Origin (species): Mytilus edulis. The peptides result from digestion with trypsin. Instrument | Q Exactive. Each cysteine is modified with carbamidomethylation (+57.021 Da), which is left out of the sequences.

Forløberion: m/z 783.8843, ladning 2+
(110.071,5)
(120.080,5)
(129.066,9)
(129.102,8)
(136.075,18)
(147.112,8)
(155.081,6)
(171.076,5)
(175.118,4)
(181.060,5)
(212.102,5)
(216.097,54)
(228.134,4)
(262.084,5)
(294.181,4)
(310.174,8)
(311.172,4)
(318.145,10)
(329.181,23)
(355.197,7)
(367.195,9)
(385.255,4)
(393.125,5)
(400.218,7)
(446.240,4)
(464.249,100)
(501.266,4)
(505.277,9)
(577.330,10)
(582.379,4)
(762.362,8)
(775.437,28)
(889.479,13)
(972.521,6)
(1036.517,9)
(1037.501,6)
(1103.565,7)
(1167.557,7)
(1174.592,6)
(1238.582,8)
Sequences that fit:
1) TNLAMM[Oxidation]NPTLPGYK 0.95
Formula: C68H111N17O21S2
Calculated monoisotopic mass: 1565.7582 Da
Precursor mass error: -2.6 ppm
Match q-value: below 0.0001
Protein match: phosphoenolpyruvate carboxykinase (GTP) (MEDL_62346, A0A8S3VAP4)
Position in protein: 325-338
Taxon: Mytilus edulis
Precursor neutral mass: 1565.754 Da
Order not fixed by the main ion series: T1-N2, P8-T9
Annotated peaks: 129.102 is y1-H2O | 136.075 is imm. Y | 147.112 is y1 | 155.081 is internal PG | 212.102 is internal NP | 216.097 is b2 | 228.134 is internal NL | 262.084 is internal M[Oxidation]N | 310.174 is y2 | 311.172 is b3-H2O | 318.145 is internal PGY | 329.181 is b3 | 367.195 is y3 | 393.125 is internal MM[Oxidation]N | 400.218 is b4 | 446.240 is y4-H2O | 464.249 is y4 | 577.330 is y5 | 775.437 is y7 | 889.479 is y8 | 1036.517 is y9 | 1167.557 is y10 | 1174.592 is y11-CH4SO | 1238.582 is y11